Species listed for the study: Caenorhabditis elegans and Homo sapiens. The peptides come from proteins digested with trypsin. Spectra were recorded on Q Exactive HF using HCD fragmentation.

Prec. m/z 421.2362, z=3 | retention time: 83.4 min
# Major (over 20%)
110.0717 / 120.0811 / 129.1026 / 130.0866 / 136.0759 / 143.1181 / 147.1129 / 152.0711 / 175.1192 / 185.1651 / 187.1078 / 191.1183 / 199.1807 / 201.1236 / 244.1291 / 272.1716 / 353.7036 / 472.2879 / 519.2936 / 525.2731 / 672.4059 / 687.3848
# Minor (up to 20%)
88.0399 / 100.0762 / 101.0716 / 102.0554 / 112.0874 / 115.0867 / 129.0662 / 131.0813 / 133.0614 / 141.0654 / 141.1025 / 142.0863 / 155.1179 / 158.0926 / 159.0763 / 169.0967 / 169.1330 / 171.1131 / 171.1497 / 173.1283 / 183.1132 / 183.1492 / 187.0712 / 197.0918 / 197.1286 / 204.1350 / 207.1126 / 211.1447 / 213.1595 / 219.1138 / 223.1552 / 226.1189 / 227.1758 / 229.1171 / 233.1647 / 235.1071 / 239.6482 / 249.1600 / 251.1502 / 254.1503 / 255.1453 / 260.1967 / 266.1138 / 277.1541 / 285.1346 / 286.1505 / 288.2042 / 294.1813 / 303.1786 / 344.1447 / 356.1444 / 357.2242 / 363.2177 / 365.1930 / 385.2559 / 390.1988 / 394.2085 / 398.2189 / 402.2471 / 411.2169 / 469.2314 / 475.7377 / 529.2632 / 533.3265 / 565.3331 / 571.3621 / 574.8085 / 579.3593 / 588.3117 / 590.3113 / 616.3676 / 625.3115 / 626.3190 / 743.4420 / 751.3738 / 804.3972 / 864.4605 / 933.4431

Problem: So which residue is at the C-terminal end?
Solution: R, that is, arginine.

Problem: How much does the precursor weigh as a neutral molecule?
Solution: It is 1260.687 Da, since (m/z − 1.00728) × 3 gives that value.

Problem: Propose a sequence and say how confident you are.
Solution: LVVEDVEFRR
Certainty: very strong
Next best: -

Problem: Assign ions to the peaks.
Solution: y1 +R (175.1192), y3^2+ +FR (239.6482), y5^2+ +VE (353.7036), y6^2+ +D (411.2169), y7^2+ +E (475.7377), y8^2+ +V (525.2731), y9^2+ +V (574.8085), b2 +LV (213.1595), y1-NH3 (158.0926), y6-NH3 (804.3972), y7-NH3 (933.4431), a2 (185.1651), internal VED (344.1447), Imm-D (88.0399), Imm-E (102.0554), Imm-R-NH3 (112.0874), Imm-F (120.0811)

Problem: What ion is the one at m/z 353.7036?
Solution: m/z 353.7036 is due to y5^2+, that is, the last 5 residues (VEFRR), charge 2+.